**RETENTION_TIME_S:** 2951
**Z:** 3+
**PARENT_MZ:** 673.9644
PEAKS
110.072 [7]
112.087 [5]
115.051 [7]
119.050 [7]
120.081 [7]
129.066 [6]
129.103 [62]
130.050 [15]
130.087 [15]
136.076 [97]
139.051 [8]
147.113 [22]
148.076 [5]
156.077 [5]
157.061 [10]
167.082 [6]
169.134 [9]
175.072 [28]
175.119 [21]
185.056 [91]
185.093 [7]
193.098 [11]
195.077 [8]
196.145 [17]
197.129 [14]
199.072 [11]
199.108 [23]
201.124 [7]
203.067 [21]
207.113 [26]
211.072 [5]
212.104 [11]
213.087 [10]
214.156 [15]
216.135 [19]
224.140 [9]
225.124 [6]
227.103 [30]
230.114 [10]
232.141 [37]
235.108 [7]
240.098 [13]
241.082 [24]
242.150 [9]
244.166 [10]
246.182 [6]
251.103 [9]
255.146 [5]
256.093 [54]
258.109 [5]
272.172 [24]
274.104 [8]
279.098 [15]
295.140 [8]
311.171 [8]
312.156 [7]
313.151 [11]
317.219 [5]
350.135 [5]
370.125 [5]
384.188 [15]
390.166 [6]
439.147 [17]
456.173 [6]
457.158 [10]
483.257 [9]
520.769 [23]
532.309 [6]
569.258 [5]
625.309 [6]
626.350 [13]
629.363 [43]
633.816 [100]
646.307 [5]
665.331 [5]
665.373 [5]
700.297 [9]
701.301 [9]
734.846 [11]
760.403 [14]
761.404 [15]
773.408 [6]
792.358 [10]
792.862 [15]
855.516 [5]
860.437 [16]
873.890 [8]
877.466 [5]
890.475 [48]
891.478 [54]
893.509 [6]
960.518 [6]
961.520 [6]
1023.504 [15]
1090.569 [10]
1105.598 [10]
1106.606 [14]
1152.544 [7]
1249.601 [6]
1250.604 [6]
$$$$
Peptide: DSAYDSDPEYSSFQRPR
Assignment confidence: 0.99
Mods: none | Calculated monoisotopic mass: 2018.8606 Da | Explained intensity: 39% | Cleavages seen: 9 of 16 | Order not shown by the fragments: D1-S2, S6-D7, P8-E9, S11-R15
Annotated peaks: 112.087 (immonium R-NH3); 120.081 (immonium F); 136.076 (immonium Y); 175.072 (a2); 175.119 (y1); 185.056 (b2-H2O); 203.067 (b2); 255.146 (y2-NH3); 256.093 (b3-H2O); 272.172 (y2); 274.104 (b3); 350.135 (int. AYD); 390.166 (int. PEY); 520.769 (y8²⁺); 625.309 (y10-NH3²⁺); 633.816 (y10²⁺); 734.846 (y12²⁺); 773.408 (y6-NH3); 792.358 (y13²⁺); 792.862 (y13²⁺ M+1); 860.437 (y7-NH3); 873.890 (y14²⁺); 877.466 (y7); 1023.504 (y8-NH3); 1152.544 (y9-NH3); 1249.601 (y10-NH3); 1250.604 (y10-NH3 M+1)
Probable second peptide in the scan: QEESLMPSQAVK [z=2] - 147.113 (y1); 246.182 (y2); 258.109 (b2); 317.219 (y3); 532.309 (y5); 629.363 (y6); 760.403 (y7); 960.518 (y9)

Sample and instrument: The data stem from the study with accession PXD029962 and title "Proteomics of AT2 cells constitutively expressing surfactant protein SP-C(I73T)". Sample: Mus musculus. Recorded for this sample: strain: C57BL/6J; material: isolated lung alveolar type 2 cells; genotype: wild type (WT/CreERT). The protease used was trypsin. Fragmentation: HCD; instrument: Q Exactive HF.